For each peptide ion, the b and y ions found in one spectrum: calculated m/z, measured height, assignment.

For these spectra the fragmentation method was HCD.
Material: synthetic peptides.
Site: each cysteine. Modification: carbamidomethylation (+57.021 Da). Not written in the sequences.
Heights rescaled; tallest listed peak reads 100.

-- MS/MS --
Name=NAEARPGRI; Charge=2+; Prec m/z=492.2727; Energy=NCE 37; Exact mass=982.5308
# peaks
132.102 -> I=19 <y1>
186.087 -> I=58 <b2>
221.642 -> I=5 <y4++>
315.130 -> I=27 <b3>
335.211 -> I=70 <y6++>
426.725 -> I=30 <b8++>
435.251 -> I=7 <y8++>
442.277 -> I=100 <y4>
542.268 -> I=25 <b5>
696.342 -> I=11 <b7>

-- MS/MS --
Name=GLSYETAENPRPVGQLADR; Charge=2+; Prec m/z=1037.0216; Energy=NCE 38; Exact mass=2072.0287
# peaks
171.113 -> I=14 <b2>
175.119 -> I=100 <y1>
258.145 -> I=19 <b3>
290.146 -> I=6 <y2>
361.183 -> I=8 <y3>
421.208 -> I=1 <b4>
474.267 -> I=7 <y4>
550.251 -> I=3 <b5>
554.815 -> I=26 <y10++>
602.326 -> I=2 <y5>
611.836 -> I=35 <y11++>
651.298 -> I=1 <b6>
659.347 -> I=13 <y6>
676.357 -> I=4 <y12++>
711.876 -> I=9 <y13++>
722.336 -> I=1 <b7>
758.416 -> I=3 <y7>
762.400 -> I=30 <y14++>
826.921 -> I=5 <y15++>
851.378 -> I=2 <b8>
855.468 -> I=56 <y8>
908.453 -> I=5 <y16++>
951.969 -> I=5 <y17++>
965.421 -> I=1 <b9>
1108.622 -> I=1 <y10>
1218.575 -> I=9 <b11>
1898.924 -> I=7 <b18>

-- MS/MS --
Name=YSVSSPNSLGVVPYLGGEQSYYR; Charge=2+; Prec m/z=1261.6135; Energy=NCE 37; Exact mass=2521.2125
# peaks
175.119 -> I=8 <y1>
251.103 -> I=8 <b2>
338.182 -> I=5 <y2>
437.203 -> I=2 <b4>
501.246 -> I=3 <y3>
524.235 -> I=1 <b5>
588.278 -> I=5 <y4>
716.336 -> I=13 <y5>
845.379 -> I=2 <y6>
902.400 -> I=4 <y7>
959.422 -> I=19 <y8>
1072.506 -> I=7 <y9>
1235.569 -> I=4 <y10>
1332.622 -> I=100 <y11>
1431.690 -> I=26 <y12>
1530.759 -> I=5 <y13>
1587.780 -> I=23 <y14>
1700.864 -> I=4 <y15>
1787.896 -> I=2 <y16>
1998.992 -> I=4 <y18>

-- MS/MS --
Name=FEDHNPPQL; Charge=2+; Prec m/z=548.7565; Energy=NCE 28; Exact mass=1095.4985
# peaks
132.102 -> I=25 <y1>
260.160 -> I=13 <y2>
277.118 -> I=15 <b2>
322.127 -> I=9 <b5++>
357.213 -> I=28 <y3>
370.654 -> I=28 <b6++>
392.145 -> I=2 <b3>
419.180 -> I=31 <b7++>
454.266 -> I=50 <y4>
483.209 -> I=35 <b8++>
529.204 -> I=12 <b4>
568.309 -> I=3 <y5>
643.247 -> I=100 <b5>
740.300 -> I=78 <b6>
820.395 -> I=10 <y7>
837.353 -> I=19 <b7>
949.437 -> I=4 <y8>
965.411 -> I=38 <b8>

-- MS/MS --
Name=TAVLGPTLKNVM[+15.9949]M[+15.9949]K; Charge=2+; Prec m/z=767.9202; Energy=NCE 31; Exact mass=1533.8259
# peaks
147.113 -> I=17 <y1>
173.092 -> I=59 <b2>
272.160 -> I=100 <b3>
294.148 -> I=16 <y2>
385.245 -> I=15 <b4>
441.184 -> I=4 <y3>
442.266 -> I=16 <b5>
540.252 -> I=3 <y4>
547.291 -> I=24 <y9++>
575.802 -> I=56 <y10++>
632.344 -> I=58 <y11++>
640.366 -> I=3 <b7>
654.295 -> I=16 <y5>
681.878 -> I=27 <y12++>
717.396 -> I=4 <y13++>
782.390 -> I=14 <y6>
895.474 -> I=4 <y7>
1093.574 -> I=54 <y9>
1150.596 -> I=63 <y10>
1241.692 -> I=4 <b12>
1263.680 -> I=24 <y11>

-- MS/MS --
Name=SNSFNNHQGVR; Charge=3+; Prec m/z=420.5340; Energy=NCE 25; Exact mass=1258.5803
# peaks
175.119 -> I=8 <y1>
202.082 -> I=30 <b2>
274.187 -> I=1 <y2>
289.114 -> I=4 <b3>
298.667 -> I=9 <y5++>
331.209 -> I=17 <y3>
355.688 -> I=11 <y6++>
412.710 -> I=50 <y7++>
459.267 -> I=22 <y4>
486.244 -> I=30 <y8++>
529.760 -> I=100 <y9++>
586.781 -> I=12 <y10++>
596.326 -> I=11 <y5>
710.369 -> I=6 <y6>
824.412 -> I=9 <y7>

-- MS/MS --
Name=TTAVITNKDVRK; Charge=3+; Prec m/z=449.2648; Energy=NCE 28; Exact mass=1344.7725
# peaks
147.113 -> I=2 <y1>
203.103 -> I=33 <b2>
274.140 -> I=4 <b3>
303.214 -> I=2 <y2>
323.206 -> I=2 <y5++>
373.208 -> I=2 <b4>
380.227 -> I=4 <y6++>
402.282 -> I=42 <y3>
430.751 -> I=23 <y7++>
487.293 -> I=42 <y8++>
517.309 -> I=15 <y4>
536.827 -> I=35 <y9++>
572.346 -> I=100 <y10++>
622.870 -> I=26 <y11++>
645.404 -> I=6 <y5>
759.447 -> I=10 <y6>
860.495 -> I=22 <y7>
973.579 -> I=9 <y8>

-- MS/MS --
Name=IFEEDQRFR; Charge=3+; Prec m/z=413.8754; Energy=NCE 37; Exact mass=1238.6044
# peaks
175.119 -> I=28 <y1>
239.648 -> I=2 <y3++>
261.160 -> I=2 <b2>
303.677 -> I=100 <y4++>
322.187 -> I=21 <y2>
361.191 -> I=12 <y5++>
425.712 -> I=15 <y6++>
490.233 -> I=23 <y7++>
563.767 -> I=32 <y8++>
606.347 -> I=3 <y4>